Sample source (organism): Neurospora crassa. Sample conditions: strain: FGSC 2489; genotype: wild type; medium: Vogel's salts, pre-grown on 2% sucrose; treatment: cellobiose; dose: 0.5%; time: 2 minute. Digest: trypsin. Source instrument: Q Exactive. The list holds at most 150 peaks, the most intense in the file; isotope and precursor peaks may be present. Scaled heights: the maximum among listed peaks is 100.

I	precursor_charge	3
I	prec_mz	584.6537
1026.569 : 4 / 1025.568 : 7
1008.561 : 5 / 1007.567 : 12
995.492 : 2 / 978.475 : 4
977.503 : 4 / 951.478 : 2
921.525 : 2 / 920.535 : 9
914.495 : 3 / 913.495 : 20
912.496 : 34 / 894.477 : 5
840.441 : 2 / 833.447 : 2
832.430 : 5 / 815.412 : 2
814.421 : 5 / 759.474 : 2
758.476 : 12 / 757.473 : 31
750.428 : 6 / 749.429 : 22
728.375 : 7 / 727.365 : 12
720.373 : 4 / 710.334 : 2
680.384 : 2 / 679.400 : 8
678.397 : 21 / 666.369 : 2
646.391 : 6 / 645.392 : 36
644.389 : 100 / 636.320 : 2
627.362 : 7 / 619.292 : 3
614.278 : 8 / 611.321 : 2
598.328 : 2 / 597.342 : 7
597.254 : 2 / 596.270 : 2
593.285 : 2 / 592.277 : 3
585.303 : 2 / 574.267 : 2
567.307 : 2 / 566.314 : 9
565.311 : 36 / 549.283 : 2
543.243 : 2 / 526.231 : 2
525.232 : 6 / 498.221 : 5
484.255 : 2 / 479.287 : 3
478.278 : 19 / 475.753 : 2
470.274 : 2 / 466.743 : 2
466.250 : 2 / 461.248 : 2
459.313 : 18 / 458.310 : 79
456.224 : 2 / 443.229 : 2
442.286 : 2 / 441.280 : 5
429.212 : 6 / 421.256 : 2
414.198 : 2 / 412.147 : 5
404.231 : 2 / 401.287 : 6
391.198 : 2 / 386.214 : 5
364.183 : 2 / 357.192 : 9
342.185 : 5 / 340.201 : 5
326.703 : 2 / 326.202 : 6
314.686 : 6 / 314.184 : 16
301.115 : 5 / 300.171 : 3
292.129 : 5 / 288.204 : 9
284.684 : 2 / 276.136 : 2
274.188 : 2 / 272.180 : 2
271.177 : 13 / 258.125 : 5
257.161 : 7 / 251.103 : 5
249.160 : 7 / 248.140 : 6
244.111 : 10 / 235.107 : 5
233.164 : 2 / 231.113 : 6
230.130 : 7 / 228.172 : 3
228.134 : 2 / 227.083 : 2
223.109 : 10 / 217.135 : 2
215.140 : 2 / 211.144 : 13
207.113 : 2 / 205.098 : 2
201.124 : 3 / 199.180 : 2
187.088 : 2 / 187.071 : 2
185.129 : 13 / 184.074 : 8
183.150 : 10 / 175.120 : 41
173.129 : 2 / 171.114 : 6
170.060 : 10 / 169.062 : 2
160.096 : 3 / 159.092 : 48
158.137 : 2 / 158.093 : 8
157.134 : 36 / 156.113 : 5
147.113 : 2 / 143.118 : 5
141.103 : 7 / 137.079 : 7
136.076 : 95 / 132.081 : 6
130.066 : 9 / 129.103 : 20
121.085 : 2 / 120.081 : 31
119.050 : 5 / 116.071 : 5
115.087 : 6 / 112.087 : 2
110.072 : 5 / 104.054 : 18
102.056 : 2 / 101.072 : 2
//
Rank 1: QFKPLMSYLWGIIR
Conf.: 90%
Mods: none; Molecular formula: C85H130N20O18S; Theoretical neutral mass: 1750.9593 Da; Precursor error: -11.4 ppm; Intensity explained: 58%; Protein: Tim44-like domain-containing protein (NCU01983, V5INW8); Protein positions: 101-114; Organism: Neurospora crassa; Measured neutral mass: 1750.939 Da; Residues whose order the peaks leave open: Q1-F2, P4-M6
Matched peaks:
101.072: a1
104.054: imm M
112.087: imm R-NH3
120.081: imm F
121.085: imm F 13C
136.076: imm Y
137.079: imm Y 13C
143.118: GI-CO internal
158.093: y1-NH3
159.092: imm W
160.096: imm W 13C
171.114: GI internal
175.120: y1
183.150: PL-CO internal
211.144: PL internal
223.109: SY-CO internal
248.140: a2
251.103: SY internal
258.125: b2-H2O
271.177: y2-NH3
272.180: y2-NH3 13C
276.136: b2
288.204: y2
300.171: LW internal
314.184: y5-NH3++
314.686: y5-NH3++ 13C
342.185: PLM internal
357.192: LWG internal
386.214: b3-H2O
401.287: y3
404.231: b3
441.280: y4-NH3
442.286: y4-NH3 13C
458.310: y4
459.313: y4 13C
470.274: LWGI internal
484.255: b4-NH3
592.277: PLMSY internal
593.285: PLMSY internal 13C
597.342: b5-NH3
627.362: y5-NH3
644.389: y5
645.392: y5 13C
646.391: y5 13C2
666.369: y11-NH3++
757.473: y6
758.476: y6 13C
759.474: y6 13C2
814.421: b7-H2O
815.412: b7-NH3
832.430: b7
920.535: y7
977.503: b8-H2O
978.475: b8-NH3
995.492: b8
1007.567: y8